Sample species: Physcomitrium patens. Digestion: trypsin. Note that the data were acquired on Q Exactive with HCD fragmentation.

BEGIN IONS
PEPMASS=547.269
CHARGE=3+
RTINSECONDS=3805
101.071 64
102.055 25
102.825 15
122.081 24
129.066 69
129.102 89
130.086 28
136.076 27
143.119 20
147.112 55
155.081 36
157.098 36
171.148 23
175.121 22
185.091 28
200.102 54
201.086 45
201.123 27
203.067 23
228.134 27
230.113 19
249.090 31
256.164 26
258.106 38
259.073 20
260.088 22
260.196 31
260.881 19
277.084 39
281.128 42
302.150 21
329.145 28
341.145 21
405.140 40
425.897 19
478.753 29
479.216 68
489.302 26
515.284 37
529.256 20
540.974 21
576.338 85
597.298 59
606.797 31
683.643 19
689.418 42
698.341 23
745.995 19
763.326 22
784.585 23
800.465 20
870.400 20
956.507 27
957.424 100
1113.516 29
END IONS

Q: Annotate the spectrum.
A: [(147.112, "y1"), (597.298, "y5"), (698.341, "y6"), (870.400, "y8"), (957.424, "y9"), (479.216, "y9++"), (1113.516, "y11"), (606.797, "y12++"), (129.066, "b2"), (200.102, "b3"), (329.145, "b4"), (129.102, "y1-H2O"), (130.086, "y1-NH3"), (101.071, "a2"), (256.164, "internal VVG"), (258.106, "internal GAE"), (260.088, "internal SGD"), (102.055, "immonium E")]

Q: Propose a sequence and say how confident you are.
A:
1) AGAEVVGVSGDTPESHK	0.99
Further peaks fit a co-eluting peptide: M[+15.9949]EQLSTQLK, charge 2, m/z 547.28; its peaks: y2 260.196, b2 277.084, b3 405.140, y4 489.302, y5 576.338, y6 689.418